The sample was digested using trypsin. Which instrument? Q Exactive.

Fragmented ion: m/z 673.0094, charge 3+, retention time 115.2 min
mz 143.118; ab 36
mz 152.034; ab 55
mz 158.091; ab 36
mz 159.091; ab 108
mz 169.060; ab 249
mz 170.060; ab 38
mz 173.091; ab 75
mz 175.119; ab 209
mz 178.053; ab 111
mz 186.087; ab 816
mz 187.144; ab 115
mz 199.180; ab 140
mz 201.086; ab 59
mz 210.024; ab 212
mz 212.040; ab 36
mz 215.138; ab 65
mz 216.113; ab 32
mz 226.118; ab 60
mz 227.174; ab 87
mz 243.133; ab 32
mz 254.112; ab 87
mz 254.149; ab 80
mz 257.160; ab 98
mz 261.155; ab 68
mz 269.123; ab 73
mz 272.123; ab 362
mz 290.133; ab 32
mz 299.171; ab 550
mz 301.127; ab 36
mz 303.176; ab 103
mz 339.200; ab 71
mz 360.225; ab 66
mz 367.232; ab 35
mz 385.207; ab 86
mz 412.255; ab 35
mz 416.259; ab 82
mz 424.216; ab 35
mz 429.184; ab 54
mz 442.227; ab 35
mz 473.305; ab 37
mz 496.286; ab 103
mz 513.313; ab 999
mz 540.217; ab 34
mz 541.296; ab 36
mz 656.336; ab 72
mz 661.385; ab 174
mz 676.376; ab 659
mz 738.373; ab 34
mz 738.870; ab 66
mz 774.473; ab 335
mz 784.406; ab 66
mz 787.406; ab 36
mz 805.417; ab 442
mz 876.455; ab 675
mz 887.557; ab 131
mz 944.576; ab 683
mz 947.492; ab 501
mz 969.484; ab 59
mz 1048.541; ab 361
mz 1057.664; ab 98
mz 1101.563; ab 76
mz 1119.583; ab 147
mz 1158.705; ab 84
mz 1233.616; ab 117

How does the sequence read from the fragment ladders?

From precursor m/z 673.0094 and charge 3+, the neutral mass comes to 2016.006 Da.

y ladder, starting at 19.018 for water plus a proton, read from the C-terminus:
y1 175.119: +156.101 = R
y2 303.176: +128.057 = Q
y3 416.259: +113.083 = L/I
y4 513.313: +97.054 = P
y5 676.376: +163.063 = Y
y6 805.417: +129.041 = E
y7 876.455: +71.038 = A
y8 947.492: +71.037 = A
y9 1048.541: +101.049 = T
y10 1119.583: +71.042 = A
y11 1233.616: +114.033 = N
From the end of the y ladder to the whole peptide (MH+): 783.40 = a stretch that the mass alone does not identify

b ions, from the N-terminus, starting at a proton (1.007):
b2 186.087: +185.080 = maybe A + N, or G + Q; order not shown
b3 299.171: +113.084 = L/I
b4 412.255: +113.084 = L/I
b5 541.296: +129.041 = E
b 969.484: +428.188 = a stretch that the mass alone does not identify

Given the precursor mass, the b ion at 541.296 and the y ion at 1233.616 break bonds that are 243.11 apart: maybe D + K, or G + W; order not shown

Result: <185.080>LLE<243.11>NATAAEYPLQR, incomplete where a mass is shown. Any L could be I.

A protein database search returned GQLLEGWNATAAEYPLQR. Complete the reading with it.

GQ accounts for the 185.080 gap (calc. 185.080).
GW accounts for the 243.11 gap (calc. 243.101).
The whole peptide comes to 2016.006 Da, against 2016.006 measured.

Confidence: very high, 99%
Marked peaks: 513.313 [y4], 186.087 [b2], 876.455 [y7], 676.376 [y5], 299.171 [b3], 947.492 [y8], 805.417 [y6], 272.123 [int. AAE], 1048.541 [y9], 169.060 [b2-NH3], 175.119 [y1], 1119.583 [y10], 199.180 [int. LL-CO], 1233.616 [y11], 159.091 [immonium W], 303.176 [y2], 496.286 [y4-NH3], 257.160 [y4++], 254.112 [int. AAE-H2O], 227.174 [int. LL], 416.259 [y3], 1101.563 [y10-H2O], 173.091 [int. AT], 339.200 [int. PLQ], 738.870 [y13++], 215.138 [int. LE-CO], 201.086 [int. AE], 969.484 [b9], 429.184 [int. GWNA], 787.406 [y6-H2O], 301.127 [int. WN], 158.091 [a2], 541.296 [b5], 412.255 [b4], 243.133 [int. LE]